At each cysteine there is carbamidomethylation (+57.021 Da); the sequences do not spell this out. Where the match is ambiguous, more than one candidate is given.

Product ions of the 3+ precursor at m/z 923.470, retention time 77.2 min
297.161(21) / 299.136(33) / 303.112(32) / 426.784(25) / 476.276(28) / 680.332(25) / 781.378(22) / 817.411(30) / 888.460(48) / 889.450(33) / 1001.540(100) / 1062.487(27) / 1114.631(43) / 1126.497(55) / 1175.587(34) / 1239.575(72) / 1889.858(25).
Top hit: KAM[+15.9949]LEDIAILTGGTVISEETGM[+15.9949]SLEK
ID confidence: highly likely
Could also be: n/a
Modifications: oxidation on M3 and oxidation on M22
Formula: C117H202N28O44S2
Monoisotopic mass: 2767.3871 Da
Backbone bonds with an ion: 9 of 25
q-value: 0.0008
Species: Alcaligenes xylosoxydans
Neutral mass: 2767.388 Da
Residues whose order the peaks leave open: K1-I7, T11-V15, S17-E19, G21-M22, S23-K26
Fragment matches: 476.276 (y4), 680.332 (y6), 781.378 (y7), 817.411 (b7), 888.460 (b8), 1001.540 (b9), 1114.631 (b10), 1126.497 (y10), 1175.587 (y11-CH4SO), 1239.575 (y11)

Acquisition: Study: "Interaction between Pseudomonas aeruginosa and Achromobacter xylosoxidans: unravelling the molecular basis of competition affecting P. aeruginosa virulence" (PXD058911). Species in the dataset: Pseudomonas aeruginosa and Achromobacter xylosoxidans. Digestion was done with trypsin. Spectra from Q Exactive HF.